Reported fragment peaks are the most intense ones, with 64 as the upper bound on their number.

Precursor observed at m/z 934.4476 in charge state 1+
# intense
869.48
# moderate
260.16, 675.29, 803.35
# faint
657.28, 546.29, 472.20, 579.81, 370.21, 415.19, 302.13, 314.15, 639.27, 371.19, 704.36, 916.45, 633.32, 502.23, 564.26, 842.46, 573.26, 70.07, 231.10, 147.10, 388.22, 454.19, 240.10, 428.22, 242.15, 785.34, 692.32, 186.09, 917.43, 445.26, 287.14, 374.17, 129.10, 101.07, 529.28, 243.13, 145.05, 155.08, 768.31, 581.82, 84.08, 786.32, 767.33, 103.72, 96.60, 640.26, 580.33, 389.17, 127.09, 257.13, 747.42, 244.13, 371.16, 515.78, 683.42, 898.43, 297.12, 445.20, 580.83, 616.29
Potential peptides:
* TEASTGQQL: 0.99
Mods: none
Monoisotopic mass: 933.4403 Da
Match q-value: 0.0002
Protein match: Mini-chromosome maintenance complex-binding protein (MCMBP, Q9BTE3)
Position in protein: 208-216
Organism: Homo sapiens
Precursor neutral mass: 933.440 Da
Residues whose order the peaks leave open: T1-E2, T5-G6
Explained peaks: 260.16 -> y2; 388.22 -> y3; 546.29 -> y5; 633.32 -> y6; 704.36 -> y7; 231.10 -> b2; 302.13 -> b3; 389.17 -> b4; 675.29 -> b7; 803.35 -> b8; 242.15 -> y2-18; 370.21 -> y3-18; 428.22 -> y4-17; 616.29 -> y6-17; 371.16 -> b4-18; 472.20 -> b5-18; 657.28 -> b7-18; 785.34 -> b8-18; 786.32 -> b8-17; 917.43 -> p-17; 287.14 -> internal TGQ; 314.15 -> internal GQQ; 374.17 -> internal STGQ; 415.19 -> internal TGQQ

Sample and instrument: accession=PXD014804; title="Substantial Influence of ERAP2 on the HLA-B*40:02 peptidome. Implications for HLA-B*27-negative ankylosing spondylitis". Organism(s): Homo sapiens. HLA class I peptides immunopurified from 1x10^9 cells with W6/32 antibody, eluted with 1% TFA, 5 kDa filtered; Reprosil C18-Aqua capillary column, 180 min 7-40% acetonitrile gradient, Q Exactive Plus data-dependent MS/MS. The experiment did not involve protease digestion of the sample. Method used for fragmentation: HCD.